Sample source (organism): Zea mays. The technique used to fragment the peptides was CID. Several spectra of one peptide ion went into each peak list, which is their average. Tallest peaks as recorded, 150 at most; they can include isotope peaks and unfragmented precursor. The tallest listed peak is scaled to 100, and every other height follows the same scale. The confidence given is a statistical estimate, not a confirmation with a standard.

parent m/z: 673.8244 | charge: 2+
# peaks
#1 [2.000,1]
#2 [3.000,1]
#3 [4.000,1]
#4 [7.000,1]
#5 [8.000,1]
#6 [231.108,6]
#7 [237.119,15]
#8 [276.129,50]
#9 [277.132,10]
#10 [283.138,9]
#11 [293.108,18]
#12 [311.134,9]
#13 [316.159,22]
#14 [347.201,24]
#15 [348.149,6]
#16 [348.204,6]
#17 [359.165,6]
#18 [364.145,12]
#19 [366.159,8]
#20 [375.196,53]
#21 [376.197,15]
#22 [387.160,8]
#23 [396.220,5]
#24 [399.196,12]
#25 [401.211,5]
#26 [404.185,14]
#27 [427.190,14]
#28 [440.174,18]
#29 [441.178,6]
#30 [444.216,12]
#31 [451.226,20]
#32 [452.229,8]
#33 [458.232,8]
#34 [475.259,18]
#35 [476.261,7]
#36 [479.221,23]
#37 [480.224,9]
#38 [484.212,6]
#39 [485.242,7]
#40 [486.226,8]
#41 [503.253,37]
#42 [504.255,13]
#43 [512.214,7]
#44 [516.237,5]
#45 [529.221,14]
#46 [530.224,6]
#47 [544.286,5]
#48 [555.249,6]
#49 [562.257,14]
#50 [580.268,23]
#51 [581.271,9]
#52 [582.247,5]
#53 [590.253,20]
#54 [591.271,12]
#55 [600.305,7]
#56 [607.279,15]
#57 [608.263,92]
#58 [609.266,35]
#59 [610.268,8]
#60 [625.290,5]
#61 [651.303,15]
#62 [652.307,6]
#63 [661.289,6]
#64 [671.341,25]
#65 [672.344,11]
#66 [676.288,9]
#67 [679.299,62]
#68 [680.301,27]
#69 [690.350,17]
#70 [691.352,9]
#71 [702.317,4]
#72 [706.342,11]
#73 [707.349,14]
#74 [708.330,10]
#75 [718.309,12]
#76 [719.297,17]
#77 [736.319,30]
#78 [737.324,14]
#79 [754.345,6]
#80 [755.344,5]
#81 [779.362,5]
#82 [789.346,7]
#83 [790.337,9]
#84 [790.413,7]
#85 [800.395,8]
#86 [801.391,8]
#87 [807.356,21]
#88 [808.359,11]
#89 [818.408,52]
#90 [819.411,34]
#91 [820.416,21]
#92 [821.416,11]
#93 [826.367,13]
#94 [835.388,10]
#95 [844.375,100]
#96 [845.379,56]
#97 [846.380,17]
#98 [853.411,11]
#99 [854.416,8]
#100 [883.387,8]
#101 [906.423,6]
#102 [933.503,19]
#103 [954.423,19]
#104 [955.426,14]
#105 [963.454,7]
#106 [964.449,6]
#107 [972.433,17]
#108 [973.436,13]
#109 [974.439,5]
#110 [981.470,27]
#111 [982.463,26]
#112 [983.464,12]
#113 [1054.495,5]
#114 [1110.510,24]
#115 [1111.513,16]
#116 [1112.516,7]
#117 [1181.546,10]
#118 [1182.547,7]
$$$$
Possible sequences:
#1 GAFVQPAFYEAF, firm
Modifications: none; Explained intensity: 68%
Fragment assignments:
y2 237.119
b3 276.129
b3 isotope 277.132
internal PAF 316.159
a4 347.201
y3-H2O 348.149
a4 isotope 348.204
internal YEA 364.145
y3 366.159
b4 375.196
b4 isotope 376.197
internal VQPA 396.220
internal FYE 440.174
internal FYE isotope 441.178
internal QPAF 444.216
a5 475.259
a5 isotope 476.261
internal PAFY 479.221
internal PAFY isotope 480.224
b5-H2O 485.242
b5-NH3 486.226
b5 503.253
b5 isotope 504.255
y4 529.221
y4 isotope 530.224
b6 600.305
internal PAFYE 608.263
internal PAFYE isotope 609.266
internal PAFYE 2nd isotope 610.268
b7 671.341
b7 isotope 672.344
y5 676.288
internal PAFYEA 679.299
internal PAFYEA isotope 680.301
a8 790.413
b8-H2O 800.395
b8-H2O isotope 801.391
b8 818.408
b8 isotope 819.411
b8 2nd isotope 820.416
b8 3rd isotope 821.416
y7-H2O 826.367
y7 844.375
y7 isotope 845.379
y7 2nd isotope 846.380
y8-H2O 954.423
y8-H2O isotope 955.426
b9-H2O 963.454
b9-H2O isotope 964.449
y8 972.433
y8 isotope 973.436
y8 2nd isotope 974.439
b9 981.470
b9 isotope 982.463
b9 2nd isotope 983.464
b10 1110.510
b10 isotope 1111.513
b10 2nd isotope 1112.516
b11 1181.546
b11 isotope 1182.547